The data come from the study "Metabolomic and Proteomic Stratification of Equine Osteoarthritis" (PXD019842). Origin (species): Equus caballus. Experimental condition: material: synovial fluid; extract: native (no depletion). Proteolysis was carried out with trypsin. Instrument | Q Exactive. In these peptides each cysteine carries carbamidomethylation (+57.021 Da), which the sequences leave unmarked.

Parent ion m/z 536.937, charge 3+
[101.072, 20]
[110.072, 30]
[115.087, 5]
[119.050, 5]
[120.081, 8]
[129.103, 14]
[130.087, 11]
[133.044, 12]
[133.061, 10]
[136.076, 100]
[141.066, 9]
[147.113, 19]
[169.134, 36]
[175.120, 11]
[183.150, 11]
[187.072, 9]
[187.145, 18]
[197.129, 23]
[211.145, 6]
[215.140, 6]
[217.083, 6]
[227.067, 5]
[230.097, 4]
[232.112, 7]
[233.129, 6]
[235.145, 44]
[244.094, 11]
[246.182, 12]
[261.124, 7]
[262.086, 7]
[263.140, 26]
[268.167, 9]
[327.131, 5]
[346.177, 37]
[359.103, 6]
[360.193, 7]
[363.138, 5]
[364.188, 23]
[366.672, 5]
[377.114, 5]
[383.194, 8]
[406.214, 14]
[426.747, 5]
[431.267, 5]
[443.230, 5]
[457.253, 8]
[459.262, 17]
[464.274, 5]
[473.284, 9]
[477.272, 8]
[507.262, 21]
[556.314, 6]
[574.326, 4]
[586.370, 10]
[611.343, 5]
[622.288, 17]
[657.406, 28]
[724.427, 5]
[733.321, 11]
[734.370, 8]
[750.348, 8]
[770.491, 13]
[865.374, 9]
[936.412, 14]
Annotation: 147.113 -> y1 +K | 246.182 -> y2 +V | 406.214 -> y3 +C | 507.262 -> y4 +T | 622.288 -> y5 +D | 750.348 -> y6 +Q | 865.374 -> y7 +D | 936.412 -> y8 +A | 263.140 -> b2 +YV | 364.188 -> b3 +T | 477.272 -> b4 +L | 574.326 -> b5 +P | 129.103 -> y1-H2O | 130.087 -> y1-NH3 | 733.321 -> y6-NH3 | 366.672 -> y6-H2O(2+) | 346.177 -> b3-H2O | 459.262 -> b4-H2O | 556.314 -> b5-H2O | 235.145 -> a2 | 169.134 -> int. PV-CO | 187.072 -> int. AD | 187.145 -> int. TL-CO | 197.129 -> int. PV | 215.140 -> int. TL | 217.083 -> int. DT | 244.094 -> int. DQ | 262.086 -> int. TC | 268.167 -> int. PVA | 359.103 -> int. DTC-H2O | 377.114 -> int. DTC | 383.194 -> int. PVAD | 101.072 -> immonium Q | 133.044 -> immonium C(cam) | 136.076 -> immonium Y
Top hit: YVTLPVADQDTCVK
P(correct): 99%
Runners-up: none
Modified residues: only the fixed ones
Monoisotopic mass: 1607.7865 Da
Matched intensity: 71%
From protein: Haptoglobin (LOC100067869, F6XWM5)
Protein's organism: Equus caballus
Order taken from the database: Y1-V2
Another precursor seems to contribute: LPCSENHLALALNR (3+), giving 175.120 -> y1 | 211.145 -> b2 | 473.284 -> y4 | 586.370 -> y5 | 657.406 -> y6 | 770.491 -> y7